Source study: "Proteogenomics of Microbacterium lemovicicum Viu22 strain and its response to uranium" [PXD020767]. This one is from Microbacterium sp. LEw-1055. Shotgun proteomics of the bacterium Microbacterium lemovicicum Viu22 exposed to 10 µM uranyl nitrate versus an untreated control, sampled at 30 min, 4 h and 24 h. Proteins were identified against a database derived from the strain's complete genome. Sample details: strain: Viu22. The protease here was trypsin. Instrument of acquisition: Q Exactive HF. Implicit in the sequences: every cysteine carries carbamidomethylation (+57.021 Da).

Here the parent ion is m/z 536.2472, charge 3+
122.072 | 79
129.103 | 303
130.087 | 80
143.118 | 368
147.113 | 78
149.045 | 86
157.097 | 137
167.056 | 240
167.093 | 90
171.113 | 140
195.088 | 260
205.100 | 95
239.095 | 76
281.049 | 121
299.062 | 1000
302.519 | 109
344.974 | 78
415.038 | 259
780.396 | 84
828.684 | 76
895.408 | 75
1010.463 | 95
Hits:
#1 VATMGHDDFRSNEK - 0.90
Elemental formula: C66H103N21O24S
Monoisotopic mass: 1605.7206 Da
Share of listed intensity explained: 29%
Bond coverage: 4 of 13
Measured neutral mass: 1605.720 Da
Order not shown by the fragments: V1-A2, T3-H6, F9-E13
Annotation: 129.10 -> y(1)-H2O+; 130.09 -> y(1)-NH3+; 143.12 -> a(2)+; 147.11 -> y(1)+; 171.11 -> b(2)+; 780.40 -> y(6)+; 1010.46 -> y(8)+